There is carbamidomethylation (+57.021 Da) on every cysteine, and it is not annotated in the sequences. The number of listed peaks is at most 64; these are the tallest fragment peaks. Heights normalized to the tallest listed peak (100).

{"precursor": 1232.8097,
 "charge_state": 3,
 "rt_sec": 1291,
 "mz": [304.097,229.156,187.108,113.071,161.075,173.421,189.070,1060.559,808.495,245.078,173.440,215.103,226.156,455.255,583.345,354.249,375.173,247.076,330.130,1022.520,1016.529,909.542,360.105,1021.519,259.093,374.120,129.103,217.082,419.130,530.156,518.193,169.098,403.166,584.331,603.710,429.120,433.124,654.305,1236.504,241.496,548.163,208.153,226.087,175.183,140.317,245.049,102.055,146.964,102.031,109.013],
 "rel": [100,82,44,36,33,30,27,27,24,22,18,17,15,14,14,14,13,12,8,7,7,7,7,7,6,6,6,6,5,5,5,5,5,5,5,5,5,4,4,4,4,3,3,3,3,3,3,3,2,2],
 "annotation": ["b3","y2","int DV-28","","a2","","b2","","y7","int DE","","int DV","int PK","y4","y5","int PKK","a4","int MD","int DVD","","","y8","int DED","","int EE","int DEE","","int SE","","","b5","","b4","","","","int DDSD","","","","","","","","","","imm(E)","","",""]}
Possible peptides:
1. GMDVDEDDSDDDEEEDSEDEEEEETPKKPEPI (highly likely, 90%)
Molecular formula: C146H218N34O76S | Calculated monoisotopic mass: 3695.3960 Da | Mass error: +3.1 ppm | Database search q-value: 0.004 | Neutral mass: 3695.407 Da | Termini: one end was not made by the enzyme | Order not shown by the fragments: G1-M2, E6-E24, P26-K27, P29-E30, P31-I32

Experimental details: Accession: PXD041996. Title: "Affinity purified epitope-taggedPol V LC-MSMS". Sample origin: Arabidopsis thaliana. Conditions of this sample: strain: T87 cell line; material: cultured cells; genotype: stably expressing 3xFLAG-10xHis-NRPE1 and GFP; extract: anti-FLAG affinity purified Pol V complex; medium: JPL3 medium. Enzyme used for proteolysis: trypsin. Instrument used: Q Exactive. Fragmentation used: HCD.